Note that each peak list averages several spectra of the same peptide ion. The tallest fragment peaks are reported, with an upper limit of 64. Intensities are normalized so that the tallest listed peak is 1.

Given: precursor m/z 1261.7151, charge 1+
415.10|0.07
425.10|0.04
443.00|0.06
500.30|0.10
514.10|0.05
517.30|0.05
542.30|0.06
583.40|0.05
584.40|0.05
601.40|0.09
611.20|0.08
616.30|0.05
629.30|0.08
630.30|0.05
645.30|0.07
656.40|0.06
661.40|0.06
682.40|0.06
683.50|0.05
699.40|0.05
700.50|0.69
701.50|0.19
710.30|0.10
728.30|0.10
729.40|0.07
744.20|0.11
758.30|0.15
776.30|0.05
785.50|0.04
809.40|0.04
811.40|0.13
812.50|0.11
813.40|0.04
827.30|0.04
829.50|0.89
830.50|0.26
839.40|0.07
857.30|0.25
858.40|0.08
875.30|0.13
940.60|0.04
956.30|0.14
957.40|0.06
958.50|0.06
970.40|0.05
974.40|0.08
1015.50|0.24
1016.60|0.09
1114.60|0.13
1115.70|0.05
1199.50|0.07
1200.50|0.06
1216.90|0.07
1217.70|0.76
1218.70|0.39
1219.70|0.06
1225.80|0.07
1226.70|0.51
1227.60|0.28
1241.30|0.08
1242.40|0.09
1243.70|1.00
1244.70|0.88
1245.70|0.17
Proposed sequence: FVGEEVTLVLR (confident)
PTMs: none
Elemental formula: C58H96N14O17
Monoisotopic mass: 1260.7078 Da
Peak assignments:
| m/z | ion |
|---|---|
| 1243.70 | parent-H2O |
| 829.50 | y7 |
| 700.50 | y6 |
| 830.50 | y7 M+1 |
| 857.30 | b8-H2O |
| 1015.50 | y9 |
| 701.50 | y6 M+1 |
| 811.40 | y7-H2O |
| 1114.60 | y10 |
| 875.30 | b8 |
| 744.20 | b7-H2O |
| 500.30 | y4 |
| 601.40 | y5 |
| 1016.60 | y9 M+1 |
| 858.40 | b8-H2O M+1 |
| 958.50 | y8 |
| 1115.70 | y10 M+1 |

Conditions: This one is from Escherichia coli. The fragments were produced by CID. Low-resolution MS/MS; allow 0.5 m/z on fragment masses.